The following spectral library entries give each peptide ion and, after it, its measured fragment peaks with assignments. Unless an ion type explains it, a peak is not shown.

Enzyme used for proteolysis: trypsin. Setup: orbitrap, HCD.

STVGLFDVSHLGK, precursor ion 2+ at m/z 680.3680
120.08 [8] <Imm-F>
129.10 [15] <y1-H2O>
130.09 [5] <y1-NH3>
143.12 [10] <int GL-CO>
147.11 [9] <y1>
157.10 [6] <int VG>
161.09 [22] <a2>
171.08 [21] <b2-H2O>
171.11 [7] <int GL>
173.13 [7] <int TV-CO>
186.12 [3] <y2-H2O>
189.09 [46] <b2>
201.12 [7] <int TV>
204.13 [26] <y2>
225.10 [4] <int SH>
251.15 [4] <int HL>
258.15 [6] <int TVG>
270.15 [42] <b3-H2O>
270.18 [11] <int VGL>
288.16 [5] <b3>
317.22 [13] <y3>
318.18 [3] <int GLF>
327.17 [15] <b4-H2O>
345.18 [35] <b4>
430.27 [10] <a5>
440.25 [11] <b5-H2O>
451.74 [6] <y8++>
454.28 [14] <y4>
458.26 [5] <b5>
508.28 [7] <y9++>
536.79 [19] <y10++>
541.31 [28] <y5>
636.85 [3] <y12++>
637.35 [3] <y12++ iso1>
640.38 [24] <y6>
738.37 [4] <y7-NH3>
755.41 [48] <y7>
884.46 [5] <y8-H2O>
902.47 [100] <y8>
1015.56 [23] <y9>
1054.57 [5] <y10-H2O>
1072.58 [91] <y10>
1171.65 [19] <y11>
How sure: 99%

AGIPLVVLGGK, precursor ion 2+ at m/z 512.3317
129.07 [5] <b2>
129.10 [9] <y1-H2O>
147.11 [4] <y1>
183.15 [25] <int IP-CO>
211.14 [28] <int IP>
242.15 [5] <b3>
261.16 [13] <y3>
310.21 [15] <int PLV>
374.24 [18] <y4>
391.76 [100] <y8++>
409.28 [13] <int PLVV>
473.31 [15] <y5>
522.37 [7] <int PLVVL>
572.38 [44] <y6>
685.46 [22] <y7>
782.51 [84] <y8>
How sure: 99%

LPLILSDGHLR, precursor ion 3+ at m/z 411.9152
110.07 [12] <Imm-H>
175.12 [12] <y1>
183.15 [95] <a2>
199.18 [100] <int LI-CO>
211.14 [76] <b2>
227.17 [47] <int LI>
241.64 [20] <y4++>
288.20 [12] <y2>
324.23 [14] <b3>
374.22 [12] <y10+++>
482.29 [59] <y4>
597.31 [13] <y5>
684.34 [60] <y6>
797.42 [59] <y7>
How sure: 99%

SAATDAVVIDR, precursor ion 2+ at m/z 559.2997
131.08 [65] <a2>
159.08 [100] <b2>
175.12 [68] <y1>
230.11 [34] <b3>
403.23 [32] <y3>
502.30 [54] <y4>
506.78 [31] <y10-H2O++>
601.37 [59] <y5>
672.41 [87] <y6>
787.42 [39] <y7>
828.43 [35] <b9>
888.47 [94] <y8>
959.51 [56] <y9>
How sure: 90%